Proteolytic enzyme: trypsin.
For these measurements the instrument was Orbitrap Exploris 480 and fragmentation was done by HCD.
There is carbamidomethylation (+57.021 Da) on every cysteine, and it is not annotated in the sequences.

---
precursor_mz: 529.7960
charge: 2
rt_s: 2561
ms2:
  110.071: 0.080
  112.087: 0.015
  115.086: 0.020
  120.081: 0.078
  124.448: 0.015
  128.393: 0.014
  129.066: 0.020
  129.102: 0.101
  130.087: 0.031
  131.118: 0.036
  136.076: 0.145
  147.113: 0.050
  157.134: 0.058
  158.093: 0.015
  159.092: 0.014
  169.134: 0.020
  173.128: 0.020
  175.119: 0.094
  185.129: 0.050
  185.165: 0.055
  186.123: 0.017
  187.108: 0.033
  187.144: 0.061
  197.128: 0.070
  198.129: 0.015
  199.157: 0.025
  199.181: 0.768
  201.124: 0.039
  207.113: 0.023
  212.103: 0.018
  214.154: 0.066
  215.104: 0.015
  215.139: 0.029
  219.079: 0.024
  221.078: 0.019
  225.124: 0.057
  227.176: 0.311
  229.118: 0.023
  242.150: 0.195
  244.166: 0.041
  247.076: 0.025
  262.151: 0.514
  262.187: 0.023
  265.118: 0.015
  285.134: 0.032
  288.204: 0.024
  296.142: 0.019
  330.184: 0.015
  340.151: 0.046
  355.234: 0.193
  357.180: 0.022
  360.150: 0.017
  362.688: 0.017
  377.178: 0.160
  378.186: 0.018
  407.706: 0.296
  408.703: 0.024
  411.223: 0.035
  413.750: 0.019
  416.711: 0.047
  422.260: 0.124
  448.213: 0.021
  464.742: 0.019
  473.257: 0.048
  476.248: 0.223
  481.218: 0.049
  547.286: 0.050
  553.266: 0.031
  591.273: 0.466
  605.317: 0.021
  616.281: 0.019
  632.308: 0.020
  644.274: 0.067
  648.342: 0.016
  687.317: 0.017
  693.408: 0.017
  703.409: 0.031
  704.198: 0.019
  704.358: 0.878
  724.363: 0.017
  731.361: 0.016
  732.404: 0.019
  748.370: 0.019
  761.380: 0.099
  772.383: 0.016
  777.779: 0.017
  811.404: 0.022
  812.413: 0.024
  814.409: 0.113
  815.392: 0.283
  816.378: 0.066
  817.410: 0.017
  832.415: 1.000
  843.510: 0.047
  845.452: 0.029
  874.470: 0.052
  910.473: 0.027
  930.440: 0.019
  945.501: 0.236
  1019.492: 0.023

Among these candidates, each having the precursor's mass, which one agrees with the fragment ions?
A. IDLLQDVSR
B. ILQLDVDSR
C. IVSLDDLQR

Answer: B

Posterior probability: 99%
Explained peaks: 112.087 = immonium R-NH3, 158.093 = y1-NH3+, 175.119 = y1+, 187.108 = int. DV-CO, 199.181 = a2+, 201.124 = int. LD-CO, 214.154 = int. LQ-CO, 215.104 = int. DV, 227.176 = b2+, 229.118 = int. LD, 242.150 = int. LQ, 262.151 = y2+, 296.142 = y5++, 355.234 = b3+, 357.180 = int. QLD, 360.150 = y3-NH3+, 377.178 = y3+, 407.706 = y7-H2O++, 416.711 = y7++, 464.742 = y8-NH3++, 473.257 = y8++, 476.248 = y4+, 591.273 = y5+, 704.358 = y6+, 814.409 = y7-H2O+, 815.392 = y7-NH3+, 832.415 = y7+, 945.501 = y8+